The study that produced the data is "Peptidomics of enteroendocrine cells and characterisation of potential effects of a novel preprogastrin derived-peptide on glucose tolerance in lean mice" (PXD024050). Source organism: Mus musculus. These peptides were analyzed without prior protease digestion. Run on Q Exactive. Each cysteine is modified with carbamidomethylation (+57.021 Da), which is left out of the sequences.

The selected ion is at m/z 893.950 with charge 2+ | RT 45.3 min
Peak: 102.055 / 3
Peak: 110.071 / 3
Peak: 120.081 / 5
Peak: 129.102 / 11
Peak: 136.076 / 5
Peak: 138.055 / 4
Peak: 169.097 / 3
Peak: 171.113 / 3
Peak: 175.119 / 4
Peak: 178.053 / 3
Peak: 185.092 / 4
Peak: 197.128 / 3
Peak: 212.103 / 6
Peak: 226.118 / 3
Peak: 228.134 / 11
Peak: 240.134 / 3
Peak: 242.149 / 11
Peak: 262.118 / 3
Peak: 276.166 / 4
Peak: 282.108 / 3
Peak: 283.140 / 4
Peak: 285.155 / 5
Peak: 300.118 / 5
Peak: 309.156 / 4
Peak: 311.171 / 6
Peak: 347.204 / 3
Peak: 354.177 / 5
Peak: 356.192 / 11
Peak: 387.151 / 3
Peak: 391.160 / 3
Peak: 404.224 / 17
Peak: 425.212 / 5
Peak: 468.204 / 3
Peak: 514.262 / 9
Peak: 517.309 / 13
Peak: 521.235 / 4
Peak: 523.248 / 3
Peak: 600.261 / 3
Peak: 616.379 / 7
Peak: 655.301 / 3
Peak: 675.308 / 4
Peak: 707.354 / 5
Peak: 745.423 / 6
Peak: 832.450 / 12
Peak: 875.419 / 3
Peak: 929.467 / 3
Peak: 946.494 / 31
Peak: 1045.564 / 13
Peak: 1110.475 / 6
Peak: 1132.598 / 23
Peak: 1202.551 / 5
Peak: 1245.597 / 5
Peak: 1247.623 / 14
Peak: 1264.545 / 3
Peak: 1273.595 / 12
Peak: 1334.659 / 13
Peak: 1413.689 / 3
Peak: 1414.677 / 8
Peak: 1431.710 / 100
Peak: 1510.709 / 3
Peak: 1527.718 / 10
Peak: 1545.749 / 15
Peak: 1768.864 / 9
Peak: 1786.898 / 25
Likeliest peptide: AGINPSDSVNSEVLGATR, 0.99
Chemical formula: C73H123N23O29
Calculated monoisotopic mass: 1785.8857 Da
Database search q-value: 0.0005
Source protein: Mitotic interactor and substrate of PLK1 (Misp, Q9D279)
Residues: 608-625
Protein's organism: Mus musculus
Observed mass: 1785.885 Da
Annotation: 175.119 y1 | 276.166 y2 | 347.204 y3 | 404.224 y4 | 517.309 y5 | 616.379 y6 | 745.423 y7 | 832.450 y8 | 946.494 y9 | 1045.564 y10 | 1132.598 y11 | 1247.623 y12 | 1334.659 y13 | 1431.710 y14 | 1545.749 y15 | 242.149 b3 | 356.192 b4 | 655.301 b7 | 929.467 y9-NH3 | 1413.689 y14-H2O | 1414.677 y14-NH3 | 707.354 y14-H2O++ | 523.248 b6-NH3 | 1786.898 precursor | 171.113 GI internal | 185.092 PS internal | 212.103 NP internal | 228.134 IN internal | 282.108 PSD-H2O internal | 285.155 GIN internal | 300.118 PSD internal | 387.151 PSDS internal | 600.261 PSDSVN internal | 102.055 imm E